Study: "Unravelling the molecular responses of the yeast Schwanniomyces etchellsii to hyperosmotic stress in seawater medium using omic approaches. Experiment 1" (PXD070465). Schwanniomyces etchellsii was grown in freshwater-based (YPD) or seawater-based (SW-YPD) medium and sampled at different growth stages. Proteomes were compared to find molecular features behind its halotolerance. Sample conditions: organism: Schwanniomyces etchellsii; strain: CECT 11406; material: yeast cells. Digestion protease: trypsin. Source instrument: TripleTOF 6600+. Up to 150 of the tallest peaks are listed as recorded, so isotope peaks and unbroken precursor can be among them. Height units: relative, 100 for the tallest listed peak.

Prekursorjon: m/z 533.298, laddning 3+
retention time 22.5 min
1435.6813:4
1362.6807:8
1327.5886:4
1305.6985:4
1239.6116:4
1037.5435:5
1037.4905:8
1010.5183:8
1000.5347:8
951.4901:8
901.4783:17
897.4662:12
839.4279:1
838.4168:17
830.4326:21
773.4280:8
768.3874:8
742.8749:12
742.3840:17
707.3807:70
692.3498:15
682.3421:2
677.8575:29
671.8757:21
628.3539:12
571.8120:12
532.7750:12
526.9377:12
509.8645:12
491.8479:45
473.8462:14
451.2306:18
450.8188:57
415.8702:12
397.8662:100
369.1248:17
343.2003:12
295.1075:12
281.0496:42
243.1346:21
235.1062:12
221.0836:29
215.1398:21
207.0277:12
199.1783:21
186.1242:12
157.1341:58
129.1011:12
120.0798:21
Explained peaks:
mz,ion
707.3807,y14²⁺
157.1341,a2
671.8757,y13²⁺
830.4326,y7
451.2306,y8²⁺
901.4783,y8
343.2003,b4
571.8120,y11²⁺
628.3539,y12²⁺
1000.5347,y9
Peptide candidates: {"ALASLAAVAGHAVYQR": "highly likely, 90%"}
Measured neutral mass: 1596.872 Da